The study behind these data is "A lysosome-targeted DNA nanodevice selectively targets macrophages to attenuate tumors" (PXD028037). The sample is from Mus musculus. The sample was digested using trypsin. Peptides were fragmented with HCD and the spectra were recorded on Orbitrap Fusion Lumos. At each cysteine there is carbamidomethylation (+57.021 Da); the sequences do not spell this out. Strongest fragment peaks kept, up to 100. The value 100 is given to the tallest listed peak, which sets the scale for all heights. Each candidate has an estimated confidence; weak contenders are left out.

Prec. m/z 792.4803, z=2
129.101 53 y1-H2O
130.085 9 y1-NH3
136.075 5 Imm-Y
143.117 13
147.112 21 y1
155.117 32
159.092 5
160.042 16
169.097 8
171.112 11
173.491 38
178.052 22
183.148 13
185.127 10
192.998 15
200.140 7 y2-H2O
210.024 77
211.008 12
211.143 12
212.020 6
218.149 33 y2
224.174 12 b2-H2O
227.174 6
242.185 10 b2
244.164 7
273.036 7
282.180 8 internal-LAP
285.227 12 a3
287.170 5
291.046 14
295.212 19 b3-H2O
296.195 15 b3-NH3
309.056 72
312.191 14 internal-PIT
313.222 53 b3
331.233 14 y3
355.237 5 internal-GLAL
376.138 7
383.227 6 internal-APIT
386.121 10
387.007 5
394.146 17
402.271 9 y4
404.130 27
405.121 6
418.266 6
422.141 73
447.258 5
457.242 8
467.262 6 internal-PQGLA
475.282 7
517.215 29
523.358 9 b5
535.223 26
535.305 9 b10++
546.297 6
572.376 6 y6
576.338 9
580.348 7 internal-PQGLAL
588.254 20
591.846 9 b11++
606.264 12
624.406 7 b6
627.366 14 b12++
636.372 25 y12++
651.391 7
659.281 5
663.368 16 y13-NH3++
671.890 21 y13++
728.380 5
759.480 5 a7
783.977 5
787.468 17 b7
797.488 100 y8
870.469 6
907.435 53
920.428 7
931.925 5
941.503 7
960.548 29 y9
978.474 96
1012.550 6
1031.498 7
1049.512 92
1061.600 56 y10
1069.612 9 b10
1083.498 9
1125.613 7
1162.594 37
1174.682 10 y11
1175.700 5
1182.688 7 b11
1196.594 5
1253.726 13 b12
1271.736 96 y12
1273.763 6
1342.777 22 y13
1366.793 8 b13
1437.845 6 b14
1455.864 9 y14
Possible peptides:
  KLAPITYPQGLALAK [0.99]
Modifications: none
Explained intensity: 44%
Cleavages seen: 13 of 14
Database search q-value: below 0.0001
Source protein: Ras-related C3 botulinum toxin substrate 2 (Rac2, Q05144)
Position in protein: 133-147
Order not fixed by the main ion series: P8-Q9